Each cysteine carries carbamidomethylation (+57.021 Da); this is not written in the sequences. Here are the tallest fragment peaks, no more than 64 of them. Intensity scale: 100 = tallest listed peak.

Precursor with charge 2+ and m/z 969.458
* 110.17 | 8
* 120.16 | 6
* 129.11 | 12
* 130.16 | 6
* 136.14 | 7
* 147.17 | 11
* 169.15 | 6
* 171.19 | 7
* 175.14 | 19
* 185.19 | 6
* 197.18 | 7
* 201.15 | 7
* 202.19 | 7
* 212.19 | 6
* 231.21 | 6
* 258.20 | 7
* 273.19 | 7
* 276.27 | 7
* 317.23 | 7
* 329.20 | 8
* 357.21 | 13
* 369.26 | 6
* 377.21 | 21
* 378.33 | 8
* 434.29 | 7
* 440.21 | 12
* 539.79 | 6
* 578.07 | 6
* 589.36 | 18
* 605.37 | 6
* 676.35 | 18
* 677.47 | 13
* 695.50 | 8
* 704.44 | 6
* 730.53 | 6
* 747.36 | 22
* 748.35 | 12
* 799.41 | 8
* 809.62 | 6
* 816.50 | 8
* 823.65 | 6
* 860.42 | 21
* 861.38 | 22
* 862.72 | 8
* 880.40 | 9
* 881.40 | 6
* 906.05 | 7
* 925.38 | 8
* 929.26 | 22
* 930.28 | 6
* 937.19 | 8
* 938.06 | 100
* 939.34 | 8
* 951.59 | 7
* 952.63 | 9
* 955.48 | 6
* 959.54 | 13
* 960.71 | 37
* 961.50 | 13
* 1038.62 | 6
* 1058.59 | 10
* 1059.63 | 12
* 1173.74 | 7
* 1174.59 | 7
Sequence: [Acetyl]-KGEM[Oxidation]NFDVVIASPDAMR, 0.75
Neutral mass: 1936.901 Da
What each peak is: 960.71: precursor-H2O^2+ | 747.36: y7 or b6-H2O | 377.21: y3 | 860.42: y8 | 175.14: y1 | 589.36: y5 | 676.35: y6 | 357.21: b3 | 959.54: y9 | 1058.59: y10 | 880.40: b7 | 329.20: a3 | 378.33: y3 isotope | 1174.59: b10-NH3 | 171.19: b1 | 120.16: F immonium | 881.40: b7 isotope

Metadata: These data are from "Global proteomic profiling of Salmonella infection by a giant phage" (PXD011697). Biological source: Salmonella phage SPN3US. Sample conditions: material: cells; medium: M9CA medium with glucose. Proteolysis: trypsin. Data acquired on Orbitrap Fusion Lumos. Fragment masses are of low resolution, good to about 0.5 m/z.